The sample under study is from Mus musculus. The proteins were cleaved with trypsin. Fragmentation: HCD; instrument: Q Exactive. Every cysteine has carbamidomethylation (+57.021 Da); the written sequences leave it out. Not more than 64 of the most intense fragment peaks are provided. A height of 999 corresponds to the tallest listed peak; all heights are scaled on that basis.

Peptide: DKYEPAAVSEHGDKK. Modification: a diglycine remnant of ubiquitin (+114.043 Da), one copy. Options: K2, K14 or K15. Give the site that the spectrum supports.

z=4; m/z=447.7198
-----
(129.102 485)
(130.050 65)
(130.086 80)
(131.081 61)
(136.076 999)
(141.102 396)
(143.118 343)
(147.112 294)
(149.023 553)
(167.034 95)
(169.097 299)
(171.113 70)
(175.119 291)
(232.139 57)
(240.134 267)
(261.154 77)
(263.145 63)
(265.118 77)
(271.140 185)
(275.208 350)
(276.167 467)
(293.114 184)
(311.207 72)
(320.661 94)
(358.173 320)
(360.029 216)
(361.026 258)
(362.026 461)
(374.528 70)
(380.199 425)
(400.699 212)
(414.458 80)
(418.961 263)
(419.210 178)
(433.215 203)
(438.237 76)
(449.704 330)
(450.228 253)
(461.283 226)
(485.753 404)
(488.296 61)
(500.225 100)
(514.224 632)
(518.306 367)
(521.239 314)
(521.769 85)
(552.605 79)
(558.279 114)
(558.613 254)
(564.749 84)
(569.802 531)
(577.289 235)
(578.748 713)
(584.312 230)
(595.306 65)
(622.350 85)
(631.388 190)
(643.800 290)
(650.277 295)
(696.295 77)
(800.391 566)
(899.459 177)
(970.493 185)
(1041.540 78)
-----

Assigned site K2: DK(+114.04)YEPAAVSEHGDKK. Ion(s) y11+++ at 380.199, y11++ at 569.802 and y7 at 800.391: match for K2, no match for K14. Checked against y11+++ at 380.199, y11++ at 569.802 and y7 at 800.391: K2 fits, no fit for K15.

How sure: confident, 99%
Peak labels:
129.102	y1-H2O
130.086	y1-NH3
136.076	Y immonium
147.112	y1
240.134	int PAA
275.208	y2
358.173	b2
380.199	y11+++
400.699	y7++
418.961	y14++++
419.210	y14++++ M+1
450.228	y8++
485.753	y9++
521.239	b3
558.279	y14+++
569.802	y11++
584.312	y5
650.277	b4
800.391	y7
899.459	y8
970.493	y9
1041.540	y10